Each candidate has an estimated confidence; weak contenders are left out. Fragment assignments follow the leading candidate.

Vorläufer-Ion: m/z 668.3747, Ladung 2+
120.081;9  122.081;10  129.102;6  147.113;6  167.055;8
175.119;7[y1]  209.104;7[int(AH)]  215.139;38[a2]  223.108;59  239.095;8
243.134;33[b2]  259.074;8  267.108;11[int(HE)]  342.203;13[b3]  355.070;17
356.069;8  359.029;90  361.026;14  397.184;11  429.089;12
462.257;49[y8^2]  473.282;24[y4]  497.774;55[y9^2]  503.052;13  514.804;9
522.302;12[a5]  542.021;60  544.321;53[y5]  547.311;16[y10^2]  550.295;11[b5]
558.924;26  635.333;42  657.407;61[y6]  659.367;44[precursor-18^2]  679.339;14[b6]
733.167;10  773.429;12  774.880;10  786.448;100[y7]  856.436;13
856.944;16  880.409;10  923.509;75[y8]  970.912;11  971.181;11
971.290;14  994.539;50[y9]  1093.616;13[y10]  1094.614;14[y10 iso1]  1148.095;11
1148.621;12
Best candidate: EIVAHEIAGLQR
Posterior probability: 99%
Calculated monoisotopic mass: 1334.7306 Da
Precursor mass error: +3.1 ppm
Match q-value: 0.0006
Protein: Sulfide dehydrogenase (SS50377_19044, V6LCE2)
Taxon: Spironucleus salmonicida

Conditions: Sample source (organism): Spironucleus salmonicida. The sample: extract: native anti-HA co-immunoprecipitation eluate. Digestion enzyme: trypsin. Instrument = Orbitrap Fusion Lumos.